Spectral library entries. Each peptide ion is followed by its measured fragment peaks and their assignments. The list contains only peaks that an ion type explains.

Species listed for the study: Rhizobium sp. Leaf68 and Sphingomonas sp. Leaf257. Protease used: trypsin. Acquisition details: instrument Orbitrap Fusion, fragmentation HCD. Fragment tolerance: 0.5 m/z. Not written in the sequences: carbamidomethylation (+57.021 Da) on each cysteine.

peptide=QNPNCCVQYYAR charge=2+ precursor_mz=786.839
175.13,12 <y1>;
225.08,19 <b2-H2O>;
226.06,20 <b2-NH3>;
243.12,16 <b2>;
246.13,13 <y2>;
323.14,5 <b3-NH3>;
392.18,5 <y3-NH3>;
409.22,26 <y3>;
437.24,9 <b4-NH3>;
560.32,9 <y8(2+)>;
572.34,38 <y4>;
597.27,11 <b5-NH3>;
617.39,6 <y9(2+)>;
665.89,100 <y10(2+)>;
683.34,6 <y5-NH3>;
700.38,36 <y5>;
701.37,9 <y5 M+1>;
778.05,82 <parent-H2O(2+)>;
799.44,18 <y6>;
959.49,21 <y7>;
960.44,5 <y7 M+1>;
1119.49,16 <y8>;
1330.60,5 <y10>
Confidence: 99%

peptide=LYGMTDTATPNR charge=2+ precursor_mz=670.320
136.08,55 <Y immonium>;
249.02,81 <a2>;
277.24,30 <b2>;
334.19,35 <b3>;
386.22,28 <y3>;
558.29,33 <y5>;
661.18,28 <parent-H2O(2+)>;
757.43,86 <y7-NH3>;
774.49,51 <y7>;
875.31,100 <y8>;
1063.55,64 <y10>
Confidence: 99%

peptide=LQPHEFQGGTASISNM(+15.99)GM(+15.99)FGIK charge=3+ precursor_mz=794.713
120.07,35 <F immonium>;
147.09,46 <y1>;
242.09,100 <b2>;
317.20,36 <y3>;
464.38,30 <y4>;
668.33,56 <y6>;
815.46,35 <y7>;
929.41,32 <y8>;
937.42,31 <b8>;
1016.50,85 <y9>;
1017.53,42 <y9 M+1>
Confidence: 99%